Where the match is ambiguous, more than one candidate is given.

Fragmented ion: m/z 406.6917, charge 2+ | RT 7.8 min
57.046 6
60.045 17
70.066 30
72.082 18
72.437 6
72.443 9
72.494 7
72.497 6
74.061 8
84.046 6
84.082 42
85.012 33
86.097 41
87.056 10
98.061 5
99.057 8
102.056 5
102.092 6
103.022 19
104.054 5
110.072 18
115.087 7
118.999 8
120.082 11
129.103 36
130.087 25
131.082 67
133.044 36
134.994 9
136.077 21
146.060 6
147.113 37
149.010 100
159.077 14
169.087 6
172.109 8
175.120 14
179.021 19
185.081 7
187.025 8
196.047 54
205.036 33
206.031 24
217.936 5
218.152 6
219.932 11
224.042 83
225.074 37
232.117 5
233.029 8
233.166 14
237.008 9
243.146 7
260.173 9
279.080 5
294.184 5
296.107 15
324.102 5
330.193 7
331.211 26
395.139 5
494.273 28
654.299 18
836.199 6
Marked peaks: a2 (131.08); imm(C(cam)) (133.04); y4 (494.27); y3 (331.21); imm(Y) (136.08); y5 (654.30); a1 (60.05); b2 (159.08); y2 (260.17); y1-NH3 (172.11); y2-NH3 (243.15)
Sequence: SAC(cam)YAAR(me)
Confidence: 60%
Lower-ranked matches: something else (40%)
Observed mass: 811.369 Da

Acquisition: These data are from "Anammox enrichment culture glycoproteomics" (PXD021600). The study's record names Candidatus Kuenenia stuttgartensis and Candidatus Brocadia sapporoensis. Conditions of this sample: material: enrichment culture biomass. Digestion was done with trypsin. MS2 spectra: HCD, acquired on Q Exactive.